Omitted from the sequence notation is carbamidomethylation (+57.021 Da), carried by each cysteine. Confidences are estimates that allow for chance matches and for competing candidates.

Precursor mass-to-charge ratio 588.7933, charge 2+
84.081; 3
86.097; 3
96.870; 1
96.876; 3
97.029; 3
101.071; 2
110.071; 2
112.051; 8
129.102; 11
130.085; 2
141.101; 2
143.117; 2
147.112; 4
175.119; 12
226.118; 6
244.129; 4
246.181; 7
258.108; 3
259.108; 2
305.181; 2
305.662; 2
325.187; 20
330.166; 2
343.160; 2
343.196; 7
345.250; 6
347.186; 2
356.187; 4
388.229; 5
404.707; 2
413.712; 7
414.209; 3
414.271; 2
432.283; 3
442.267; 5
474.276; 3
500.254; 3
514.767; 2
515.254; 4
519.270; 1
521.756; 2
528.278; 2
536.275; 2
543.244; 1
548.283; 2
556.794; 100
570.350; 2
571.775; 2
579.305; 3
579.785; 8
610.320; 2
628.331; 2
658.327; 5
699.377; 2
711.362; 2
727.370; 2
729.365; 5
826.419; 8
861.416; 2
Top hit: AGREEALM[Oxidation]QR (confidence 90%)
Modifications: oxidation on M8 | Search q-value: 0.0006 | Order not shown by the fragments: A1-E4, A6-L7, M8-Q9
Identified fragments:
84.081; 3 n/a
86.097; 3 imm L/I
96.870; 1 n/a
96.876; 3 n/a
97.029; 3 n/a
101.071; 2 a(2)
110.071; 2 n/a
112.051; 8 n/a
129.102; 11 n/a
130.085; 2 n/a
141.101; 2 n/a
143.117; 2 n/a
147.112; 4 n/a
175.119; 12 y(1)
226.118; 6 n/a
244.129; 4 n/a
246.181; 7 n/a
258.108; 3 n/a
259.108; 2 n/a
305.181; 2 n/a
305.662; 2 n/a
325.187; 20 n/a
330.166; 2 n/a
343.160; 2 n/a
343.196; 7 n/a
345.250; 6 n/a
347.186; 2 n/a
356.187; 4 n/a
388.229; 5 n/a
404.707; 2 n/a
413.712; 7 n/a
414.209; 3 b(4)
414.271; 2 n/a
432.283; 3 n/a
442.267; 5 n/a
474.276; 3 n/a
500.254; 3 n/a
514.767; 2 n/a
515.254; 4 a(5)
519.270; 1 n/a
521.756; 2 n/a
528.278; 2 n/a
536.275; 2 n/a
543.244; 1 b(5)
548.283; 2 n/a
556.794; 100 prec-CH4SO(2+)
570.350; 2 n/a
571.775; 2 n/a
579.305; 3 n/a
579.785; 8 prec-H2O(2+)
610.320; 2 n/a
628.331; 2 n/a
658.327; 5 n/a
699.377; 2 a(7)
711.362; 2 n/a
727.370; 2 b(7)
729.365; 5 n/a
826.419; 8 n/a
861.416; 2 n/a

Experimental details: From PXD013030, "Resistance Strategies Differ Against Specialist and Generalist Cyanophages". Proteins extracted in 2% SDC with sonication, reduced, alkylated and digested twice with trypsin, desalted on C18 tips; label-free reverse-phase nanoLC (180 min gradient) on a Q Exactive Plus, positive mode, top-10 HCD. Experimental condition: organism: Synechococcus; treatment: cyanophage infection. Digestion protease: trypsin. The data were collected using HCD fragmentation.